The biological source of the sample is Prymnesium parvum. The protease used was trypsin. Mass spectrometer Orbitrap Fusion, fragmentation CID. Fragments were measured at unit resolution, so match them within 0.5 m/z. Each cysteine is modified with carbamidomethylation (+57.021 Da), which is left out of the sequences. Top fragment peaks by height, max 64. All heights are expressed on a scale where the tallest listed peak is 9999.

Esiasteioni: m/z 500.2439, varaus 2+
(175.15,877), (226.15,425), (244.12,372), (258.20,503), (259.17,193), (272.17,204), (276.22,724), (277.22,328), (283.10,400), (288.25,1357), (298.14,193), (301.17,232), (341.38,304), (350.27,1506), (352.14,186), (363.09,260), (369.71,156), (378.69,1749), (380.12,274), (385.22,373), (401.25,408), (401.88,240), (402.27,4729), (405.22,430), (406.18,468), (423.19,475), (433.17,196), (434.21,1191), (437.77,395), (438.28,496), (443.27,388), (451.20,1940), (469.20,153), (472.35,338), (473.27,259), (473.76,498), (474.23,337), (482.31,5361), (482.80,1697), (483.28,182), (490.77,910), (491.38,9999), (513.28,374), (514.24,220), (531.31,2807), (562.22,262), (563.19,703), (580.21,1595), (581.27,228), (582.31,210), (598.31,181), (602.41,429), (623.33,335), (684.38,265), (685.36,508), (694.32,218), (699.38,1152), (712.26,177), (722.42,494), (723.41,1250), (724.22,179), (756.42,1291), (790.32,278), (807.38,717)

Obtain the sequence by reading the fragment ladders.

The neutral mass of the precursor (m/z 500.2439, 2+) is 998.473 Da.

y ions, from the C-terminus, starting at water plus a proton (19.018):
y1 175.15: +156.13 = R
y2 288.25: +113.10 = L/I
y3 402.27: +114.02 = N
y4 531.31: +129.04 = E
y5 602.41: +71.10 = A
y6 699.38: +96.97 = P
y7 756.42: +57.04 = G
From the final y ion to the full peptide (MH+): 243.06 = a gap (could be D + K/Q, or E + N, or G + W, or R + S, in either order)

Stepping through the b ions from the N-terminus, beginning from a proton (1.007):
b2 244.12: +243.11 = a gap (could be D + K/Q, or E + N, or G + W, or R + S, in either order)
b3 301.17: +57.05 = G
b5 469.20: +168.03 = a gap (could be A + P, in either order)
b6 598.31: +129.11 = E
End of the b ladder to MH+ - H2O: 383.16 = residues left unassigned

Combined: [gap 243.11]GPAENLR. These steps give only the mass of each gap. Read L as L or I.

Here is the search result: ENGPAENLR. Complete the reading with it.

Gap 243.11 -> EN (243.086)
Its calculated mass is 998.478 Da, and the precursor gives 998.473.

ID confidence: firm, 99%
Annotation: y1 = 175.15, y2 = 288.25, y3 = 402.27, y4 = 531.31, y5 = 602.41, y6 = 699.38, y6(2+) = 350.27, y7 = 756.42, y7(2+) = 378.69, b2 = 244.12, b3 = 301.17, b5 = 469.20, b6 = 598.31, y3-17 = 385.22, y4-18 = 513.28, b2-18 = 226.15, b3-18 = 283.10, b4-18 = 380.12, b5-18 = 451.20, b6-18 = 580.21, b7-18 = 694.32, b8-18 = 807.38, precursor-18(2+) = 491.38